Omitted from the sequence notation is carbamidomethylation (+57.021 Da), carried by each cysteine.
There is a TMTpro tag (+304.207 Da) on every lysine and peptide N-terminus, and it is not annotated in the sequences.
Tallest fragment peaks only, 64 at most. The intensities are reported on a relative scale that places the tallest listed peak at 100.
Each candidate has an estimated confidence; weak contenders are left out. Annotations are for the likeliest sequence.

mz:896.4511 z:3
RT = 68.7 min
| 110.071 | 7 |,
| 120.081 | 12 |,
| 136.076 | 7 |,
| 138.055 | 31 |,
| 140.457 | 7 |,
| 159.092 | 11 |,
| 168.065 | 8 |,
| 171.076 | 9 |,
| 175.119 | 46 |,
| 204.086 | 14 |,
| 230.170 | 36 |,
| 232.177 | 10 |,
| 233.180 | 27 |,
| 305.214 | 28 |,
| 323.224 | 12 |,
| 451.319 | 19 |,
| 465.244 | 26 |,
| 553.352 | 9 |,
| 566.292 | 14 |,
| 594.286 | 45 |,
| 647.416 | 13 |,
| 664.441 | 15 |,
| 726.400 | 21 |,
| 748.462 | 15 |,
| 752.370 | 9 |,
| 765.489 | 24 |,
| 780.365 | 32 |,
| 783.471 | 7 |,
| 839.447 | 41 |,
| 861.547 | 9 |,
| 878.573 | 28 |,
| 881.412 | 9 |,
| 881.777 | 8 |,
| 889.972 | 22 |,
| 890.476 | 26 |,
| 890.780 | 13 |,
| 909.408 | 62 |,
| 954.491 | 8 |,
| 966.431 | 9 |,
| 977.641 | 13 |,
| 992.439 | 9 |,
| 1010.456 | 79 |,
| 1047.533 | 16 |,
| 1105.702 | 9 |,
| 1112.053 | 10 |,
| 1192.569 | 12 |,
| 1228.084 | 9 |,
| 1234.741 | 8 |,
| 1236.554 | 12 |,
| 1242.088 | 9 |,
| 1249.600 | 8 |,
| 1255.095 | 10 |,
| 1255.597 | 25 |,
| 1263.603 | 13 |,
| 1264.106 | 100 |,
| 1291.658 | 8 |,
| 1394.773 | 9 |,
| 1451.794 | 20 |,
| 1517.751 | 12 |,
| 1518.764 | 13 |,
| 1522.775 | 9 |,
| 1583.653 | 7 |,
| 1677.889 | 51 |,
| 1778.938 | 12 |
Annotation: y1 +R 175.12, y3 +GK 664.44, y4 +T 765.49, y5 +L 878.57, y6 +V 977.64, y7 +Q 1105.70, y7²⁺ 553.35, y8 +E 1234.74, y9 +C 1394.77, y10 +G 1451.79, y10²⁺ 726.40, y12 +PE 1677.89, y12²⁺ 839.45, y13 +T 1778.94, y13²⁺ 889.97, y14²⁺ +E 954.49, y15²⁺ +W 1047.53, y16²⁺ +E 1112.05, b1 +C 465.24, b2 +E 594.29, b3 +W 780.37, b4 +E 909.41, b5 +T 1010.46, b7 +PE 1236.55, y3-NH3 647.42, y4-NH3 748.46, y5-NH3 861.55, b5-H2O 992.44, a2 566.29, a3 752.37, a4 881.41, precursor-NH3³⁺ 890.78, immonium W 159.09, whole tag 305.21, y13²⁺ iso1 890.48
Peptide call: CEWETPEGCEQVLTGKR [0.99]
Modified residues: only the fixed ones; Calculated mass: 2686.3340 Da; Precursor error: -0.9 ppm; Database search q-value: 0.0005; Protein match: C4b-binding protein alpha chain (C4BPA, P04003); Location: 538-554; Precursor neutral mass: 2686.331 Da; Order taken from the database: P6-E7, G15-K16

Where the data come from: Derived from Homo sapiens. enzyme=trypsin. The peptide ions were fragmented by HCD; the mass spectrometer was Orbitrap Exploris 480.